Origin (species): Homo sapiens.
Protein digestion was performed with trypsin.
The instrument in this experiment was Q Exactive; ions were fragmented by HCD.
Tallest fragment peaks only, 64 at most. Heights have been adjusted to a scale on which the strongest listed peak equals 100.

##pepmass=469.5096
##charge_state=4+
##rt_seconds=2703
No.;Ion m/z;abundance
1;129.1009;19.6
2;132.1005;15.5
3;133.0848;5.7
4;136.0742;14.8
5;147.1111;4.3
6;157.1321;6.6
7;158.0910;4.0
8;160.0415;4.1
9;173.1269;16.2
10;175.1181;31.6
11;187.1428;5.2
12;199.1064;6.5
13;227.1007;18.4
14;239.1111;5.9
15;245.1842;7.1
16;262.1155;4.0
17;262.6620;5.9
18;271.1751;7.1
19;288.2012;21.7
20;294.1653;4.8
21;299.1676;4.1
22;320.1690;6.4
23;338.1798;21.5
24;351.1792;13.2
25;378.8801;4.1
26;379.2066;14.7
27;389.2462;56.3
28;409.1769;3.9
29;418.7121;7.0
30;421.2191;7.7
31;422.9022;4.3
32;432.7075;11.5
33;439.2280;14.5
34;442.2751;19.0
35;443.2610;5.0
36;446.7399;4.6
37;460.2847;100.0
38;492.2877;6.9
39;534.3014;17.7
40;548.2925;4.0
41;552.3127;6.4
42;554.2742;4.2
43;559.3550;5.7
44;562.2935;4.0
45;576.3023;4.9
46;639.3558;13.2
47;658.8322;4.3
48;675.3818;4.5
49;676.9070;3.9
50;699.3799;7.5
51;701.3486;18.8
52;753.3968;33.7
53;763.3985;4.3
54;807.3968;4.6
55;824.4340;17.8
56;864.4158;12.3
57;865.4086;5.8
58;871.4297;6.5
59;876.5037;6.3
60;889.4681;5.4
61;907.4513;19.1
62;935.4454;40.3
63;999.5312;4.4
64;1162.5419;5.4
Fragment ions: 158.0910 -> y1-NH3, 173.1269 -> a2, 175.1181 -> y1, 239.1111 -> internal HT, 271.1751 -> y2-NH3, 288.2012 -> y2, 320.1690 -> b3-H2O, 338.1798 -> b3, 389.2462 -> y3, 421.2191 -> b4-H2O, 439.2280 -> b4, 442.2751 -> y4-H2O, 443.2610 -> y4-NH3, 460.2847 -> y4, 534.3014 -> b5-H2O, 548.2925 -> b10-NH3²⁺, 552.3127 -> b5, 559.3550 -> y5, 658.8322 -> b12²⁺, 699.3799 -> b6, 763.3985 -> y7, 871.4297 -> b8, 876.5037 -> y8, 999.5312 -> b9
Putative peptide: SLHTLFGDKLCTVATLR [99%]
Chemical formula: C83H139N23O24S
Theoretical neutral mass: 1874.0084 Da
Matched intensity: 49%
Precursor neutral mass: 1874.009 Da